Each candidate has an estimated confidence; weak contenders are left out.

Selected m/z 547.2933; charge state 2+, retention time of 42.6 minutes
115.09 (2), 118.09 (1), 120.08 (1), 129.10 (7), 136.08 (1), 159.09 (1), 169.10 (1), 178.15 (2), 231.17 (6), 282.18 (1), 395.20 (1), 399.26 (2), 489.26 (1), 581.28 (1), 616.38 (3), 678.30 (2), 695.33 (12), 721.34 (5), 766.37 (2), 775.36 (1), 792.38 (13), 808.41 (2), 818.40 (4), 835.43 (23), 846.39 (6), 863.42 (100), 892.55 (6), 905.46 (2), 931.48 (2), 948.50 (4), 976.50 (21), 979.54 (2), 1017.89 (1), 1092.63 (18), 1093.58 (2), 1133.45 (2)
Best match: KEHWNPAIV (0.99)
Formula: C51H76N14O13; Precursor mass error: +0.4 ppm; Backbone bonds with an ion: 6 of 8; From protein: Serine/threonine-protein phosphatase 2A 56 kDa regulatory subunit epsilon isoform (PPP2R5E, Q16537); Protein's organism: Homo sapiens; Stretches of unproven order: K1-H3
Labelled peaks:
- 118.09: y1
- 159.09: imm(W)
- 169.10: int PA
- 231.17: y2
- 282.18: int PAI
- 395.20: b3
- 399.26: y4
- 581.28: b4
- 678.30: b5-NH3
- 695.33: b5
- 775.36: b6-NH3
- 792.38: b6
- 835.43: a7
- 846.39: b7-NH3
- 863.42: b7
- 948.50: a8
- 976.50: b8
- 1093.58: precursor

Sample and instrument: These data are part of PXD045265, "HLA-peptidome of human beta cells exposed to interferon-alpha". This sample is of Homo sapiens origin. Immunopeptidomics of the human ECN90 beta-cell line, resting or exposed to interferon-alpha, to see how the cytokine changes the HLA class I peptide repertoire. Only interferon-alpha-treated runs are present in this subset, with biological replicates split into odd and even HPLC fractions. Sample details: strain: ECN90 beta-cell line; material: pancreatic beta cells; treatment: interferon-alpha; fraction: even HPLC fractions pool. Undigested sample; no protease applied. Acquired on Q Exactive HF.